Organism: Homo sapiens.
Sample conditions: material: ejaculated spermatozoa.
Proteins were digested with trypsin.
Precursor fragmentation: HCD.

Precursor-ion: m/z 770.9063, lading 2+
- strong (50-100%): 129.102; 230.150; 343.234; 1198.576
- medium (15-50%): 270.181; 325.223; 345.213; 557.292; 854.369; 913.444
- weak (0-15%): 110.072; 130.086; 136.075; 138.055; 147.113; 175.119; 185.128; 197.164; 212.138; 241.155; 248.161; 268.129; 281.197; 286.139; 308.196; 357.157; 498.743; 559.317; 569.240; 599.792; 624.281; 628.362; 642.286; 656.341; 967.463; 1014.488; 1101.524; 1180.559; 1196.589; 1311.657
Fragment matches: 147.113 is y1; 248.161 is y2; 345.213 is y3; 557.292 is y5; 913.444 is y8; 1014.488 is y9; 1101.524 is y10; 1198.576 is y11; 599.792 is y11++; 1311.657 is y12; 230.150 is b2; 343.234 is b3; 628.362 is b6; 1196.589 is b11; 129.102 is y1-H2O; 130.086 is y1-NH3; 498.743 is y9-H2O++; 1180.559 is y11-H2O; 212.138 is b2-H2O; 325.223 is b3-H2O; 268.129 is int. PST-H2O; 286.139 is int. PST; 357.157 is int. PC(cam)V; 569.240 is int. PC(cam)VPD
Best candidate: TKLPSTPC(cam)VPDPTK
Est. probability: 99%
Molecular formula: C67H113N17O22S | Calculated monoisotopic mass: 1539.7967 Da | Precursor error: +0.9 ppm | Cleavages seen: 9 of 13 | Protein's organism: Homo sapiens | Neutral mass: 1539.798 Da